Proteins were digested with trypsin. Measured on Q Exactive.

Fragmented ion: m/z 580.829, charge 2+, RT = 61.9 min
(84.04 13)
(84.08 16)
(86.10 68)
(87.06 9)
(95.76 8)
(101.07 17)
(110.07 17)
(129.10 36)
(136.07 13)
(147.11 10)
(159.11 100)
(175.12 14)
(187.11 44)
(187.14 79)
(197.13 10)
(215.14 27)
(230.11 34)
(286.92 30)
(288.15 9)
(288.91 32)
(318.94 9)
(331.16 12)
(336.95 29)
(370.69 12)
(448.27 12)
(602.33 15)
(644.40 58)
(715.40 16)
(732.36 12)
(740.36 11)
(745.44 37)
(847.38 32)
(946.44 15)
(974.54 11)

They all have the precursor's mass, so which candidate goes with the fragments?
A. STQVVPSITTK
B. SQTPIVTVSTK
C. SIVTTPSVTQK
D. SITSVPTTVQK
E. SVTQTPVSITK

SVTQTPVSITK, choice E. Matches (b and y ions) = 2 for A, 1 for B, 1 for C, 1 for D and 7 for E.

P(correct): 0.99
Labelled peaks:
159.11,a2
187.14,int. IT-CO
86.10,immonium L/I
644.40,y6
187.11,b2
745.44,y7
129.10,y1-H2O
230.11,int. TQ
215.14,int. IT
101.07,immonium Q
84.08,immonium K-NH3
84.04,immonium Q-NH3
448.27,y4
331.16,int. TQT
974.54,y9
147.11,y1
197.13,int. PV
288.15,b3